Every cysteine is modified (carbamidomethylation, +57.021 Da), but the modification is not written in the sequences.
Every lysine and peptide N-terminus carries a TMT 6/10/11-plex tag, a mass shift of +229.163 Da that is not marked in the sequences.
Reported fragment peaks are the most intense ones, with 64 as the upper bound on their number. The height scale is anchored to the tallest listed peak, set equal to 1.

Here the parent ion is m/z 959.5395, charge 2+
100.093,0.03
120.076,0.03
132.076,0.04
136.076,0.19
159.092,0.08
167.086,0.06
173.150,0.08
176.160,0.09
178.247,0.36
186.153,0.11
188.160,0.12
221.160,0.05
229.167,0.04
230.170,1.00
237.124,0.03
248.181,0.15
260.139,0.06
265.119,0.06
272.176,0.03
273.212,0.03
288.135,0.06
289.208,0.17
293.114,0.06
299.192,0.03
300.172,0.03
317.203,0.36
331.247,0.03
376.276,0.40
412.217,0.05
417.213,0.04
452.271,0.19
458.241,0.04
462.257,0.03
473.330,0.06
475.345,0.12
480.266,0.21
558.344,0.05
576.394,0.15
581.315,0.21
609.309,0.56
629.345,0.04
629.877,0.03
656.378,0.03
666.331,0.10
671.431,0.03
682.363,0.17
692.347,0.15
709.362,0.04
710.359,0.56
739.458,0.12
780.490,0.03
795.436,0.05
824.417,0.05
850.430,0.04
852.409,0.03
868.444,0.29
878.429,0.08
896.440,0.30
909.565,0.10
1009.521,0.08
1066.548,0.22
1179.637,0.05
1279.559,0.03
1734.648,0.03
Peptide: SYETWIGIYTVK
Probability: 0.99
Modifications: only the fixed ones | Chemical formula: C86[13C]8H142N16[15N]2O24 | Error: -0.5 ppm | Share of listed intensity explained: 76% | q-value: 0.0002 | From protein: Mammalian ependymin-related protein 1 (EPDR1, Q9UM22) | Residues: 159-170 | Protein's organism: Homo sapiens | Neutral mass: 1917.064 Da | Order taken from the database: none
Peaks accounted for: y1 376.276; y2 475.345; y3 576.394; y4 739.458; y6 909.565; b1 317.203; b2 480.266; b3 609.309; b4 710.359; b5 896.440; b6 1009.521; b7 1066.548; b8 1179.637; b2-H2O 462.257; b4-H2O 692.347; b5-H2O 878.429; a1 289.208; a2 452.271; a3 581.315; a4 682.363; a5 868.444; int YT-CO 237.124; int TW-CO 260.139; int YT 265.119; int WI-CO 272.176; int TW 288.135; int YE 293.114; int WI 300.172; int TWIG 458.241; Y immonium 136.076; W immonium 159.092; tag ion 230.170

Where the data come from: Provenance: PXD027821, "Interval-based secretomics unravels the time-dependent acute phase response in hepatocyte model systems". Organism: Homo sapiens. Experimental condition: material: secretome (cell culture supernatant). The digesting enzyme was trypsin. The experiment used Q Exactive as its mass spectrometer.